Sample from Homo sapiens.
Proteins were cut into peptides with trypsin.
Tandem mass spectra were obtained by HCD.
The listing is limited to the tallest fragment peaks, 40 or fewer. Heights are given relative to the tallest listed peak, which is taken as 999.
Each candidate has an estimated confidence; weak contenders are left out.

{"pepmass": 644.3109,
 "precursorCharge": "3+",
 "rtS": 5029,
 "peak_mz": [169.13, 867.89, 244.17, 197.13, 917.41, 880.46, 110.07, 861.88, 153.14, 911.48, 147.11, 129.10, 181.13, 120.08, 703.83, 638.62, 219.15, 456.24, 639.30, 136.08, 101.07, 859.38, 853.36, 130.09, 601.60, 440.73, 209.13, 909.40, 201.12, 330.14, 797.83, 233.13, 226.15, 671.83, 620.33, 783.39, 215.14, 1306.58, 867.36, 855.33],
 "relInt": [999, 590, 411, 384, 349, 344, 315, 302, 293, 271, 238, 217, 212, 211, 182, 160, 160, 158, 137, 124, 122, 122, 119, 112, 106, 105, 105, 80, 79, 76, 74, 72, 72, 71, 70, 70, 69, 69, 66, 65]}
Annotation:
y1 +K: 147.11
y2 +P: 244.17
y7: 880.46
y7(2+): 440.73
y14(2+): 867.89
b2 +PV: 197.13
y1-H2O: 129.10
y1-NH3: 130.09
y2-H2O: 226.15
y14-NH3(2+): 859.38
a2: 169.13
internal SNQ: 330.14
Q immonium: 101.07
H immonium: 110.07
F immonium: 120.08
Y immonium: 136.08
Putative peptide: PVSNQVEC(+57.02)HPYFTQPK, probable
Modified residues: carbamidomethylation on C8 | Calculated monoisotopic mass: 1929.9043 Da | Mass error: +3.4 ppm | Matched intensity: 57% | Bonds covered: 4 of 15 | Neutral mass: 1929.911 Da | Residues the ladder does not order: P1-V2, S3-H9, P10-Q14